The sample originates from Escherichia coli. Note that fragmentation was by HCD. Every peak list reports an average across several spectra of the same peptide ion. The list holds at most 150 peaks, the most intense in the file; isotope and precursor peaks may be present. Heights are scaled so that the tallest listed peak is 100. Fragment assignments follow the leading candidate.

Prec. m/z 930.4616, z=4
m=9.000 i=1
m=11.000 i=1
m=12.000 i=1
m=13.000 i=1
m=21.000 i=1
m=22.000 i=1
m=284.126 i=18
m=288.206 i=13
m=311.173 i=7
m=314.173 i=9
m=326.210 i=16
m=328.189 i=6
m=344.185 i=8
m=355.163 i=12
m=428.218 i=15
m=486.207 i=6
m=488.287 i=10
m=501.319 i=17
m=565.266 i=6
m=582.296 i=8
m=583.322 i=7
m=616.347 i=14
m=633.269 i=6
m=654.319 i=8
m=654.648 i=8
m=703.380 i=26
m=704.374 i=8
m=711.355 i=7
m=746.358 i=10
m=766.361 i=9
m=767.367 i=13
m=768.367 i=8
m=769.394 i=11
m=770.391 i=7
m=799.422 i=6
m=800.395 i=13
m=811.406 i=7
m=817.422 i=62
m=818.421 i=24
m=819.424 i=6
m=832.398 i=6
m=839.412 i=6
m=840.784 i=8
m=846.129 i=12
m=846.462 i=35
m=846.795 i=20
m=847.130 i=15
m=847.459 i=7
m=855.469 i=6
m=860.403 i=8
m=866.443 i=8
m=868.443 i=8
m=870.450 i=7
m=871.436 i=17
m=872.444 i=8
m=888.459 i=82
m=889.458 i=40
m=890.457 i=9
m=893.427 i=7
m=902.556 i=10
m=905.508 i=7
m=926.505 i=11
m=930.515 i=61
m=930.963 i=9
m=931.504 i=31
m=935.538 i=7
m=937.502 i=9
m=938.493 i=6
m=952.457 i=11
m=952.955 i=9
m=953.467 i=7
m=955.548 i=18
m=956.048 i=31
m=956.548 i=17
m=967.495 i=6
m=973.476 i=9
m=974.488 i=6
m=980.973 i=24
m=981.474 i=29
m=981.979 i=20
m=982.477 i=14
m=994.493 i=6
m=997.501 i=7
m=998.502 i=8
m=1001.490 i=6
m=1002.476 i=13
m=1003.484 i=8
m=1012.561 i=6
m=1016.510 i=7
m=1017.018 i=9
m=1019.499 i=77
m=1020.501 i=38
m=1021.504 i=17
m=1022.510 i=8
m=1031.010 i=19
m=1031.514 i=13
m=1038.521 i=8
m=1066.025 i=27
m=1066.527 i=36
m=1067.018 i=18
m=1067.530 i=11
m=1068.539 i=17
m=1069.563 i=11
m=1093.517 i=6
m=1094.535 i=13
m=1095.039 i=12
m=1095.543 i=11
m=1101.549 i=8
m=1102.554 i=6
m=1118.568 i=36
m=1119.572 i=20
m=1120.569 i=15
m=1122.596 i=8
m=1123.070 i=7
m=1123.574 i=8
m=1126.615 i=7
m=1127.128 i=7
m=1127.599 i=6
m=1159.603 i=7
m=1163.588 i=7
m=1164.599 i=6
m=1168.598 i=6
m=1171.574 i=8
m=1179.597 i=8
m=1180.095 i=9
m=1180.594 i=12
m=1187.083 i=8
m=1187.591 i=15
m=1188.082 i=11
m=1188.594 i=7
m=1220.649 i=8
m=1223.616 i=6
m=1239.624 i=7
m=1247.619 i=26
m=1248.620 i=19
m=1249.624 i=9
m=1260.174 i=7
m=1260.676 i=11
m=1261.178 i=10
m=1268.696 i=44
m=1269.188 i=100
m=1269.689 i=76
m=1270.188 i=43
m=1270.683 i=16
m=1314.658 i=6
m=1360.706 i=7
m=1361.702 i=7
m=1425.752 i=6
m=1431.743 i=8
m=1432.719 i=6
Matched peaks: 284.126 (int(PGE)) | 288.206 (y2) | 314.173 (int(ALE)) | 355.163 (int(PGEA)) | 486.207 (int(PGEAM)) | 501.319 (y4) | 565.266 (b6-H2O) | 616.347 (y5) | 633.269 (int(PGEAMF)) | 703.380 (y6) | 704.374 (y6 isotope) | 799.422 (y7-H2O) | 800.395 (y7-NH3) | 817.422 (y7) | 818.421 (y7 isotope) | 819.424 (y7 2nd isotope) | 870.450 (y8-H2O) | 871.436 (y8-NH3) | 872.444 (y8-NH3 isotope) | 888.459 (y8) | 889.458 (y8 isotope) | 890.457 (y8 2nd isotope) | 1001.490 (y9-H2O) | 1002.476 (b18 2+) | 1019.499 (y9) | 1020.501 (y9 isotope) | 1021.504 (y9 2nd isotope) | 1022.510 (y9 3rd isotope) | 1101.549 (y10-NH3) | 1102.554 (y10-NH3 isotope) | 1118.568 (y10) | 1119.572 (y10 isotope) | 1120.569 (y10 2nd isotope) | 1171.574 (b22-NH3 2+) | 1247.619 (y11) | 1248.620 (y11 isotope) | 1249.624 (y11 2nd isotope) | 1360.706 (y12) | 1361.702 (y12 isotope) | 1431.743 (y13)
Best hit: LN(+0.98)PGEAMFLFAETPHAYLQGVALEVMANSDNVLR
Estimated probability: 0.65
Other possibilities: LNPGEAMFLFAETPHAYLQ(+0.98)GVALEVMANSDNVLR (0.25)
Protein: Mannose-6-phosphate isomerase (manA, P00946) | Residues: 241-274 | Organism: Escherichia coli